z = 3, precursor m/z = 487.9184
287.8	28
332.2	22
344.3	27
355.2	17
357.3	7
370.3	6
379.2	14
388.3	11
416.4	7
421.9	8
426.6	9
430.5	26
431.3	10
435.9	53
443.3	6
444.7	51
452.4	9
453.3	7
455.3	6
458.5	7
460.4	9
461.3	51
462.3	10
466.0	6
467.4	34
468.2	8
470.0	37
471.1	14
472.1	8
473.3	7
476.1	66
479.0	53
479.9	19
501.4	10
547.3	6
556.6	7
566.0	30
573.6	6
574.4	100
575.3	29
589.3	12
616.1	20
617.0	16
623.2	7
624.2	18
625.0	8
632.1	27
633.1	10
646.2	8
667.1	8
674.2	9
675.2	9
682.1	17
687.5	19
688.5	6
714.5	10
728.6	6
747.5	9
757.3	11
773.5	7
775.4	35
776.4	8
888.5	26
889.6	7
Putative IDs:
1. VDKDDTTIIEGAGK 99%
Modifications: none; Measured neutral mass: 1460.733 Da; Order not shown by the fragments: D2-T7, G11-K14
Peaks accounted for: 574.4: y6; 435.9: b8-H2O^2+; 461.3: y5; 444.7: b8^2+; 775.4: b7; 566.0: b10^2+; 575.3: y6 iso1; 344.3: y7^2+; 888.5: b8; 332.2: y4; 687.5: y7; 682.1: y13^2+; 379.2: b7-H2O^2+; 388.3: b7^2+; 462.3: y5 iso1; 501.4: b9^2+; 776.4: b7 iso1; 443.3: y5-H2O; 688.5: y7 iso1

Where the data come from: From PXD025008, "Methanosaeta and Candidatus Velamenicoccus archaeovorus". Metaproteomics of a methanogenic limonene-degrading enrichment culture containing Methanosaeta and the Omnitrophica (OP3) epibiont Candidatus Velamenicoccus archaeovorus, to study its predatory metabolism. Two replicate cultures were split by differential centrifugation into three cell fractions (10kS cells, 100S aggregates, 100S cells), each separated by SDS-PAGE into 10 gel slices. Differential ultracentrifugation (10 000 S and 100 S), protein extraction, SDS-PAGE with 10 slices per lane, in-gel trypsin digestion, C18 ZipTip cleanup, Easy-nLC II nano-HPLC with LTQ Orbitrap Velos MS/MS. Conditions of this sample: run type: fraction series; organism: Methanosaeta and Candidatus Velamenicoccus archaeovorus (enrichment culture); material: cells; medium: methanogenic medium with limonene as carbon source; extract: 10 000 S pellet (10kS cells); fraction: gel slice 01. Digested with trypsin. Which instrument and fragmentation? LTQ Orbitrap Velos and CID. Expect fragment mass errors of up to 0.5 m/z.